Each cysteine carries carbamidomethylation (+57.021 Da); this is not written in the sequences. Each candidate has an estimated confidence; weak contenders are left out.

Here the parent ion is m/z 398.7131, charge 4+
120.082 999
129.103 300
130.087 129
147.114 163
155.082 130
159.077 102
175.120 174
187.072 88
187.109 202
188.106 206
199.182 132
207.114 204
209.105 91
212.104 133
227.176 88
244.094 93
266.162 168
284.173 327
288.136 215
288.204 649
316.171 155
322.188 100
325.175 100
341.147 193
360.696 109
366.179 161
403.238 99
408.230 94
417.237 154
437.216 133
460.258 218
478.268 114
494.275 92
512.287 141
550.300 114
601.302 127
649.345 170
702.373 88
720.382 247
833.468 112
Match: ASFPGGEILAHLDHK
Match confidence: 99%
Runners-up: none close
PTMs: none
Elemental formula: C72H110N20O21
Theoretical neutral mass: 1590.8154 Da
Error: +4.9 ppm
Bond coverage: 7 of 14
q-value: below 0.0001
Order not shown by the fragments: A1-S2, F3-I8, L12-D13
Annotation: 120.08 imm(F) | 129.10 y1-H2O | 130.09 y1-NH3 | 147.11 y1 | 155.08 PG internal | 159.08 b2 | 187.07 GE internal | 199.18 IL-CO internal | 209.11 AH internal | 212.10 PGG internal | 227.18 IL internal | 244.09 GGE internal | 266.16 y2-H2O | 284.17 y2 | 288.14 b3-H2O | 316.17 y5-H2O++ | 322.19 LAH internal | 325.18 y5++ | 341.15 PGGE internal | 360.70 y6++ | 366.18 HLD internal | 408.23 y7-H2O++ | 417.24 y7++ | 437.22 AHLD internal | 494.28 y4-H2O | 512.29 y4 | 649.35 y5 | 702.37 y6-H2O | 720.38 y6 | 833.47 y7

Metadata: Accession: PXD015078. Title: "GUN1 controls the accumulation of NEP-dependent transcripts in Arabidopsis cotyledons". The biological source of the sample is Arabidopsis thaliana. Experimental condition: strain: Col-0; genotype: wild type; material: seedlings (cotyledons); treatment: lincomycin; time: 6 days after sowing; extract: soluble protein fraction. The sample was digested using trypsin. Acquisition was done on Q Exactive.